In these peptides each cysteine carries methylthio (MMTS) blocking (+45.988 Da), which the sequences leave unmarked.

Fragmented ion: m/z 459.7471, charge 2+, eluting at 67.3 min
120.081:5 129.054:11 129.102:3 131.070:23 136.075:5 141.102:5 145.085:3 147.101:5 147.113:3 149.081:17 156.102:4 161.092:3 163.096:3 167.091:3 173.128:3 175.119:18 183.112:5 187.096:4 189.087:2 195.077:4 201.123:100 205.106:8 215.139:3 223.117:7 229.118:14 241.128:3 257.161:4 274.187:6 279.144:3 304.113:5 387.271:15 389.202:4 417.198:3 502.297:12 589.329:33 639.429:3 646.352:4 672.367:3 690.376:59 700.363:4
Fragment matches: y1 +R = 175.119; y2 +V = 274.187; y3 +I = 387.271; y4 +D = 502.297; y5 +S = 589.329; y6 +T = 690.376; b2 +DL = 229.118; b4 +TS = 417.198; y2-NH3 = 257.161; y6-H2O = 672.367; a2 = 201.123; a4 = 389.202; int TS-CO = 161.092; int TS = 189.087; int LT = 215.139; int TSD = 304.113
Possible peptides: {"DLTSDIVR": 0.99}
Precursor error: -2.4 ppm
Explained intensity: 67%
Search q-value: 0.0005

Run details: The sample analysed here came from Marchantia polymorpha. Digestion of the proteins employed trypsin. The instrument in this experiment was Orbitrap Exploris 480; ions were fragmented by HCD.